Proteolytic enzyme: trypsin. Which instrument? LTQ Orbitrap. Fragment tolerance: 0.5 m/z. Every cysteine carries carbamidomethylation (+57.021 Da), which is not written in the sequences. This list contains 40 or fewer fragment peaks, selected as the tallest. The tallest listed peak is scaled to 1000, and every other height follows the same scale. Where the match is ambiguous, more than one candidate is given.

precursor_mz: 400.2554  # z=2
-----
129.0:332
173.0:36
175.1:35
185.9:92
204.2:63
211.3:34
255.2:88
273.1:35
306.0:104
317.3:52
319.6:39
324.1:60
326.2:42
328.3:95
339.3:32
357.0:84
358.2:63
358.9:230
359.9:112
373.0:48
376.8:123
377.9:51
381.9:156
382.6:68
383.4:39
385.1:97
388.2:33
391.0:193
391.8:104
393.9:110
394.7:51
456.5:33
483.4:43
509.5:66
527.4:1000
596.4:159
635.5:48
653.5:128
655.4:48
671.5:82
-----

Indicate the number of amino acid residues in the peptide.
It contains 8 residues.

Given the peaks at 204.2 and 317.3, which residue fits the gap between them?
Here the gap is 113.1, a match for leucine or isoleucine (L/I) with its residue mass of 113.1.

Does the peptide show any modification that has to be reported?
No, none to report.

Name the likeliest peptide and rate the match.
SGKPLLGK
Conf.: firm

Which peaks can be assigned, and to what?
y1-H2O at 129.0, b4++ at 185.9, y2 at 204.2, b3-H2O at 255.2, b3 at 273.1, y3 at 317.3, y6++ at 328.3, y7++ at 357.0, b5 at 483.4, y5 at 527.4, b6 at 596.4, b7-H2O at 635.5, b7 at 653.5, y6 at 655.4

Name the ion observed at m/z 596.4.
That's b6 at m/z 596.4, in other words the first 6 residues (SGKPLL), charge 1+.

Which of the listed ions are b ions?
b3, b4, b5, b6 and b7.

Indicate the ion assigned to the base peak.
Ion: y5. m/z: 527.4. Corresponds to the last 5 residues (PLLGK), charge 1+.

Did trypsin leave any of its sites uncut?
The peptide contains none.